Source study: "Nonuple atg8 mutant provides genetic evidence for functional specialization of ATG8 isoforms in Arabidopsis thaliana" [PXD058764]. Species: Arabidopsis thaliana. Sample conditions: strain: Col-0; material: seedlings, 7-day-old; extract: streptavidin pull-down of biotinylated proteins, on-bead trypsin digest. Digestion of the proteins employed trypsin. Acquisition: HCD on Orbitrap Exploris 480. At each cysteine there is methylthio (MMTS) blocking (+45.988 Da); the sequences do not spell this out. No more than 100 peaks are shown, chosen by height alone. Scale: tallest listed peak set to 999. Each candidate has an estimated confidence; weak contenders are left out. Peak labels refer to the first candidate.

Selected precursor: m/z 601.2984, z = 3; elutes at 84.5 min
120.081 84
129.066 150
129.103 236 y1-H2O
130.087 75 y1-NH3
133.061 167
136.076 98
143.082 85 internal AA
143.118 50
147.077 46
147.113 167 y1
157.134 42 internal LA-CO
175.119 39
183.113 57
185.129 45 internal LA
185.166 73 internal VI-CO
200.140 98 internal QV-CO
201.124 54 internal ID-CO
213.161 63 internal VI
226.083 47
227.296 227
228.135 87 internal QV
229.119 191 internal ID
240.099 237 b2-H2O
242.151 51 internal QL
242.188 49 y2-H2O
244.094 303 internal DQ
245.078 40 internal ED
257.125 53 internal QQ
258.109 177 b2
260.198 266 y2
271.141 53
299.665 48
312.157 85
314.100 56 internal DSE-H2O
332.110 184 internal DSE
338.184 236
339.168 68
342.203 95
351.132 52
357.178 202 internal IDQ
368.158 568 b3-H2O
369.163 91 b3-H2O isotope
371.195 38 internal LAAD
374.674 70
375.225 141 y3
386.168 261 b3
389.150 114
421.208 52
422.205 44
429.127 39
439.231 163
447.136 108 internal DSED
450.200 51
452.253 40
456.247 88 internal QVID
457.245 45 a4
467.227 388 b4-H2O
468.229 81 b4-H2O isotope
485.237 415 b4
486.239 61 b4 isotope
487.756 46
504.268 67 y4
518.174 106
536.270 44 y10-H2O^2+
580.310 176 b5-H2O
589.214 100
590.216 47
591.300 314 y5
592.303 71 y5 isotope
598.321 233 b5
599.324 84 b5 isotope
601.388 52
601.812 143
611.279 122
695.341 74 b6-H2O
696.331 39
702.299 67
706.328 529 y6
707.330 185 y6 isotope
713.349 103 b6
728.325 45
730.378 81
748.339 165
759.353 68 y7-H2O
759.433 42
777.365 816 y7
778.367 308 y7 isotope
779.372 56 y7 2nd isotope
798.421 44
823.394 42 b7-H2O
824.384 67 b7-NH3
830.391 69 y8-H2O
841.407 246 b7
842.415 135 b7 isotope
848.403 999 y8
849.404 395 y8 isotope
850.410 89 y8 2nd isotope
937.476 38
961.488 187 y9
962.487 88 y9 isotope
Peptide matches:
1. EQQVIDQLAADSEDLK (confidence 99%)
PTMs: none
Molecular formula: C75H124N20O31
Theoretical neutral mass: 1800.8741 Da
Bond coverage: 14 of 15
Observed mass: 1800.873 Da